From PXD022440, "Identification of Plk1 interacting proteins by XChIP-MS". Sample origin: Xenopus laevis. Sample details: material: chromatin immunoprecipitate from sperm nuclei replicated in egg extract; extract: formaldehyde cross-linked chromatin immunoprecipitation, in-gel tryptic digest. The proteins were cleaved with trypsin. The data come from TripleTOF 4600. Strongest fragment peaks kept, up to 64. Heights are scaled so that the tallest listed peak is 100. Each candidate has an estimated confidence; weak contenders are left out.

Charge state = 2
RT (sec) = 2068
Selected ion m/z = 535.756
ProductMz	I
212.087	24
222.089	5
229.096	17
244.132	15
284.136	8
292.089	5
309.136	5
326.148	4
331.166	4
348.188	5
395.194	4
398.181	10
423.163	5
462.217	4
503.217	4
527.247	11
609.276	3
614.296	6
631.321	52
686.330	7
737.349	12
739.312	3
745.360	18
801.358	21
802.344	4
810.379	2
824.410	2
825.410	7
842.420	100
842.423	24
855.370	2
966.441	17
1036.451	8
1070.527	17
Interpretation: NNPNPWNSK (confident)
Chemical formula: C46H67N15O15; Calculated monoisotopic mass: 1069.4941 Da; Matched intensity: 54%; Bonds covered: 4 of 8; Stretches of unproven order: P5-W6, N7-K9
What each peak is: 229.10 -> b2, 326.15 -> b3, 331.17 -> y3-NH3, 348.19 -> y3, 398.18 -> internal NPW, 423.16 -> b4-NH3, 527.25 -> precursor-NH3 2+, 609.28 -> internal PNPWN, 614.30 -> y5-NH3, 631.32 -> y5, 745.36 -> y6, 824.41 -> y7-H2O, 842.42 -> y7